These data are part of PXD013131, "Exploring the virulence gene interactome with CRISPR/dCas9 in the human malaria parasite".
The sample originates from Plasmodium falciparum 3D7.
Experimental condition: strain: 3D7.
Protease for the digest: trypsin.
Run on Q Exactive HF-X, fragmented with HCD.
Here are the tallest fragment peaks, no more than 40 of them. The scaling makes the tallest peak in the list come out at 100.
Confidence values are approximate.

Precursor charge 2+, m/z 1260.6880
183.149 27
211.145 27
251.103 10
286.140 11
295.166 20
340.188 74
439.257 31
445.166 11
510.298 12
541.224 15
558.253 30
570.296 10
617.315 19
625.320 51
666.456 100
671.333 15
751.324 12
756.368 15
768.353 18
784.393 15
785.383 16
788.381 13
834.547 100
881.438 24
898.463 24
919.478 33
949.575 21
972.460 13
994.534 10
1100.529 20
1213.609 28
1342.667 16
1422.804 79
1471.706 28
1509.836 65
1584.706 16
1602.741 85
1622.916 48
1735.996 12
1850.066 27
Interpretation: TNDNLINILSPNYVDPAPPIVLK
ID confidence: very likely
Elemental formula: C115H186N28O35 | Error: -0.8 ppm | Matched intensity: 56% | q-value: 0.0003 | Protein match: Pv-fam-g protein (PF3D7_1455300, Q8IKS5) | Location: 168-190 | Species: Plasmodium falciparum | Measured neutral mass: 2519.361 Da | Order taken from the database: T1-N4, P11-V14, P16-A17, P18-K23
Peaks accounted for: 183.149 internal-PI-CO, 211.145 internal-PI, 445.166 b(4), 541.224 b(5)-NH3, 558.253 b(5), 666.456 y(6), 671.333 b(6), 768.353 b(7)-NH3, 785.383 b(7), 834.547 y(8), 881.438 b(8)-NH3, 898.463 b(8), 949.575 y(9), 994.534 b(9)-NH3, 1422.804 y(13), 1509.836 y(14), 1622.916 y(15), 1735.996 y(16), 1850.066 y(17)
Likely also present: KIESYYSTQIEEMPLEVADYL (2+, m/z 1261.11): 295.166 y(2), 784.393 b(6), 919.478 y(8), 1100.529 b(9), 1213.609 b(10), 1471.706 b(12), 1602.741 b(13)